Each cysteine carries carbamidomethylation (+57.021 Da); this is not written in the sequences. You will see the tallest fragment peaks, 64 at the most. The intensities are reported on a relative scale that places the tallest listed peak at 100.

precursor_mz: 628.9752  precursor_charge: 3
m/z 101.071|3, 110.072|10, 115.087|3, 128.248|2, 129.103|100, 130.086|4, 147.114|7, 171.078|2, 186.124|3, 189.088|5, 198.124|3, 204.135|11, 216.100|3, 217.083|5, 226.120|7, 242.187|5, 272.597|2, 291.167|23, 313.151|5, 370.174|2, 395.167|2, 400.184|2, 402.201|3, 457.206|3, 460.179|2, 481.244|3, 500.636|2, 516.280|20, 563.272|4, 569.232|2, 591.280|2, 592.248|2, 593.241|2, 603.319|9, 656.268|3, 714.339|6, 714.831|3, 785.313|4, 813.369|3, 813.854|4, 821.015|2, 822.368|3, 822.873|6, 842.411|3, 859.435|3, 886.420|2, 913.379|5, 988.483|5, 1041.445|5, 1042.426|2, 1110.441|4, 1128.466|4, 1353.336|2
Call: IKSESTNHEQQSPQSGK
Assignment confidence: 0.99
Mods: none | Calculated monoisotopic mass: 1883.8973 Da | Precursor error: +3.4 ppm | Matched intensity: 75% | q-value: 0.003 | Taxon: Homo sapiens | Order not shown by the fragments: S3-E4, S5-N7, P13-Q14
Peaks accounted for: 147.114 (y1 +K); 204.135 (y2 +G); 291.167 (y3 +S); 516.280 (y5 +PQ); 603.319 (y6 +S); 859.435 (y8 +QQ); 988.483 (y9 +E); 563.272 (y10^2+ +H); 714.339 (y13^2+ +STN); 822.368 (y15^2+ +SE); 886.420 (y16^2+ +K); 591.280 (y16^3+); 242.187 (b2 +IK); 129.103 (y1-H2O); 130.086 (y1-NH3); 186.124 (y2-H2O); 402.201 (y4-NH3); 842.411 (y8-NH3); 813.369 (y15-H2O^2+); 813.854 (y15-NH3^2+); 313.151 (internal-QSP); 370.174 (internal-PQSG); 395.167 (internal-HEQ); 400.184 (internal-SPQS); 101.071 (Q immonium); 110.072 (H immonium); 822.873 (y15^2+ iso1)

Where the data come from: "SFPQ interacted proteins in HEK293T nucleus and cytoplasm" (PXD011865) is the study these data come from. Sample organism: Homo sapiens. Nuclear and cytoplasmic fractionation of HEK293T cells with a commercial kit; anti-SFPQ immunoprecipitation with protein G magnetic beads, elution by boiling in SDS buffer; LC-MS/MS on LTQ Orbitrap Elite. Conditions of this sample: strain: HEK293T; material: cytoplasmic fraction; extract: anti-SFPQ immunoprecipitation. The digesting enzyme was trypsin. Spectra from LTQ Orbitrap Elite, fragmentation method HCD.